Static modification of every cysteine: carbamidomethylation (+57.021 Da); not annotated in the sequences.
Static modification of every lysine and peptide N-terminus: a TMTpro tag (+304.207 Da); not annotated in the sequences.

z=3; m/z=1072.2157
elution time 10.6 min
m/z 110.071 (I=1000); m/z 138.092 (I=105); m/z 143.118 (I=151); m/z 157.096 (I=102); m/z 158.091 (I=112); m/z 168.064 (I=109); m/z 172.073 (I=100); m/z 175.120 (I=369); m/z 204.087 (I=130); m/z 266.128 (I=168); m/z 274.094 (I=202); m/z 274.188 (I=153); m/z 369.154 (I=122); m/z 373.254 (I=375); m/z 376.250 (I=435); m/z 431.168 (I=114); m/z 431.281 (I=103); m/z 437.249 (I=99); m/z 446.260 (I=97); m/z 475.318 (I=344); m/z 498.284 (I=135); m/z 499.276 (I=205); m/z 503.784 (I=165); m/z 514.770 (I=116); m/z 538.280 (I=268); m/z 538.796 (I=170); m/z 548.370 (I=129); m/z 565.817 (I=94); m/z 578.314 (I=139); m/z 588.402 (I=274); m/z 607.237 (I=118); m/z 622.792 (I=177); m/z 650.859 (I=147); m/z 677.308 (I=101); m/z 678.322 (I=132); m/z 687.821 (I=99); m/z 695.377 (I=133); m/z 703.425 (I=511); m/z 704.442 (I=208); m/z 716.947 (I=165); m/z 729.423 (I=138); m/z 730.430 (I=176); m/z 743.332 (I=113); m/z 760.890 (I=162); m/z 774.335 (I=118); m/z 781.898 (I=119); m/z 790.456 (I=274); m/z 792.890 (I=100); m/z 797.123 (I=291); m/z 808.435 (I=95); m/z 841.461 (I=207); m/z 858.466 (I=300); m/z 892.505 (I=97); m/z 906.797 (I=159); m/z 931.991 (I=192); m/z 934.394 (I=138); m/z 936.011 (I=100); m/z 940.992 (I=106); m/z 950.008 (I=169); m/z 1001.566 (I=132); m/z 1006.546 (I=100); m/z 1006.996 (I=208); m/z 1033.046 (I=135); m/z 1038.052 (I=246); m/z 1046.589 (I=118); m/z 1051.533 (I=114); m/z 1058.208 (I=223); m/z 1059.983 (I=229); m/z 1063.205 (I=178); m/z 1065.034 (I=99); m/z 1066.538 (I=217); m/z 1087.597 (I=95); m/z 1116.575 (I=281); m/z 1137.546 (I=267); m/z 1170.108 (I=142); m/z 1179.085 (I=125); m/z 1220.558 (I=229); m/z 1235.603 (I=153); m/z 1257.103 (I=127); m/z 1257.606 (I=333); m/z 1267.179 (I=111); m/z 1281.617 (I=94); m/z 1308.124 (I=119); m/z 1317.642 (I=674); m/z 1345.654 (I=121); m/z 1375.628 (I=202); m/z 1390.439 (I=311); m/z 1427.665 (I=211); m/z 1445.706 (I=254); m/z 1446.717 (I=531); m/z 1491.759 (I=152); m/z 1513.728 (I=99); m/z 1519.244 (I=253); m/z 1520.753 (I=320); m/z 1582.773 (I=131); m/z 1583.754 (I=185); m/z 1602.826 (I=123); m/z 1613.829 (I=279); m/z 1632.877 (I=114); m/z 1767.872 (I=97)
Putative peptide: AVLDSTNADGISALHQACIDENLEVVR (prob. 99%)
Modifications: only the fixed ones
Molecular formula: C129[13C]7H225N37[15N]2O48S
Precursor error: -0.2 ppm
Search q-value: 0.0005
From protein: Protein phosphatase 1 regulatory subunit 12C (PPP1R12C, Q9BZL4)
Location: 92-118
Species: Homo sapiens
Identified fragments: 175.120 (y1), 274.188 (y2), 373.254 (y3), 729.423 (y6), 858.466 (y7), 1317.642 (y11), 1445.706 (y12), 1582.773 (y13), 376.250 (b1), 475.318 (b2), 588.402 (b3), 703.425 (b4), 790.456 (b5), 1632.877 (b14), 1065.034 (b18(2+)), 1179.085 (b20(2+)), 1520.753 (b26(2+)), 158.091 (y1-17), 940.992 (b16-17(2+)), 1066.538 (p-17(3+)), 110.071 (imm H)

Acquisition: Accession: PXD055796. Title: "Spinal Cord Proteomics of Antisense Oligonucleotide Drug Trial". Sample from Homo sapiens. The sample: run type: fraction series; material: spinal cord tissue; extract: high-pH reversed-phase peptide fraction; fraction: 60. The protein sample was treated with trypsin for digestion. Measured on Orbitrap Astral (HCD).